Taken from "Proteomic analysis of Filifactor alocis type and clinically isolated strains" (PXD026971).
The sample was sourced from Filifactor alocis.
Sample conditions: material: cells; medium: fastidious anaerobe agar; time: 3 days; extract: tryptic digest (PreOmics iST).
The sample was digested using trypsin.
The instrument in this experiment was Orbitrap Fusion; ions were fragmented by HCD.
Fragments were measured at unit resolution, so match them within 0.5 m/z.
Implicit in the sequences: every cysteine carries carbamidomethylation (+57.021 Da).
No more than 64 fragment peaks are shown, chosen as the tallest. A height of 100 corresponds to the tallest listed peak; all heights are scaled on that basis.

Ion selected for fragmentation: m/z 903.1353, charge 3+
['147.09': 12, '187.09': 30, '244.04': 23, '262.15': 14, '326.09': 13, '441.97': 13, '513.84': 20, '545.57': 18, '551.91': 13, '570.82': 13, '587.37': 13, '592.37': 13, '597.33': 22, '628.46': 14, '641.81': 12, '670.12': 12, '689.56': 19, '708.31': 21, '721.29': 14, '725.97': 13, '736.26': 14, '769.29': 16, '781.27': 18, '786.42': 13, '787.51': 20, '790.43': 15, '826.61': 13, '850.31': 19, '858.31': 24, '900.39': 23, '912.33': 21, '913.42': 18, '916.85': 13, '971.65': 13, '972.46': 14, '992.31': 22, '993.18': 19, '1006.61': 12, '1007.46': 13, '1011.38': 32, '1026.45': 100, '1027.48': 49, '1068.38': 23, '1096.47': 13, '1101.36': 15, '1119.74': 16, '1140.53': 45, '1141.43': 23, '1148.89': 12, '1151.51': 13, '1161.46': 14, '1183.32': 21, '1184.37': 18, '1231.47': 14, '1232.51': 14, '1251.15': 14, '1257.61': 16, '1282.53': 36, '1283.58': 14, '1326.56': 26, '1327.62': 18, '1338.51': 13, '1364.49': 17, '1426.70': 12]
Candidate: KSDVDYGFVGDVVSVNPAAVEALIDK
How sure: 99%
Also possible: none in contention
Chemical formula: C121H191N29O41
Calculated mass: 2706.3752 Da
Bonds covered: 14 of 25
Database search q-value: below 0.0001
Taxon: Filifactor alocis
Order not shown by the fragments: K1-Y6, S14-V15, P17-A18, V20-I24
Labelled peaks: y_1 = 147.09, y_2-H2O = 244.04, y_2 = 262.15, y_10 2+ = 513.84, y_11 2+ = 570.82, b_11 2+ = 592.37, b_12 2+ = 641.81, b_6 = 708.31, b_14-H2O 2+ = 725.97, y_7 = 787.51, y_8 = 858.31, b_8 = 912.33, y_19 2+ = 972.46, b_9 = 1011.38, y_10 = 1026.45, y_10 M+1 = 1027.48, b_10 = 1068.38, y_11 = 1140.53, y_11 M+1 = 1141.43, b_11 = 1183.32, b_11 M+1 = 1184.37, b_12 = 1282.53, b_12 M+1 = 1283.58, y_13 = 1326.56, y_13 M+1 = 1327.62